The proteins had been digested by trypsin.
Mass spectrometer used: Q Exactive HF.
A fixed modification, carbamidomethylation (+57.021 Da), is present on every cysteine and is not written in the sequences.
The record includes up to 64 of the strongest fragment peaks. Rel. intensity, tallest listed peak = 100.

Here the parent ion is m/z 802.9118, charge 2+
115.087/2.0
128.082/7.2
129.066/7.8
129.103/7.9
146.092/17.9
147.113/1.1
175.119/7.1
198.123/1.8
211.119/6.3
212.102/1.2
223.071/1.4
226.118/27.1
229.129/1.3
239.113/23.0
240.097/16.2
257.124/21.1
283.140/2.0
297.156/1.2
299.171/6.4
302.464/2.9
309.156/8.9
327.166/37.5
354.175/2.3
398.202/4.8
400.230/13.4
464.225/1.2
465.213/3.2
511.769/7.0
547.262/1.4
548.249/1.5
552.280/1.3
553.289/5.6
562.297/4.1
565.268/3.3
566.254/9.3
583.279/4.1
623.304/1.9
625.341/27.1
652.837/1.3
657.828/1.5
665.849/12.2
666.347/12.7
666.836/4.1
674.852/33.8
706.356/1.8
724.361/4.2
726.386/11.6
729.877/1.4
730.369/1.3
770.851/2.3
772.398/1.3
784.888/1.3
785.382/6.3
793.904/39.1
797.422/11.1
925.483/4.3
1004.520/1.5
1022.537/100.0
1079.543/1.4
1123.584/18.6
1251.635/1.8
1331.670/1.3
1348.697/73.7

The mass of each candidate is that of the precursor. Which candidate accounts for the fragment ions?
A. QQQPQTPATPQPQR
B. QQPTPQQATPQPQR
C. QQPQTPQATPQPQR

Answer: C
Matched b and y ion counts: 10 for A, 12 for B and 16 for C.

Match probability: 99%
What each peak is:
ion	m/z
y9	1022.537
y12	1348.697
precursor-18^2	793.904
int PQT	327.166
y12^2	674.852
y5	625.341
int QP	226.118
b2-18	239.113
b2	257.124
y10	1123.584
b2-17	240.097
y3	400.230
y12-18^2 iso1	666.347
y12-18^2	665.849
y6	726.386
y7	797.422
b5-17	566.254
int PQT-18	309.156
y1	175.119
y9^2	511.769
y10-18^2	553.289
int TPQA	398.202
y8	925.483
y10^2	562.297
b5	583.279
b5-18	565.268
b4-17	465.213
b3	354.175
int QP-28	198.123
y11	1251.635
y9-18	1004.520
y13-18^2	729.877
y13-17^2	730.369
a2	229.129
y12-17	1331.670
int PQTPQ	552.280
b4-18	464.225
int PQA	297.156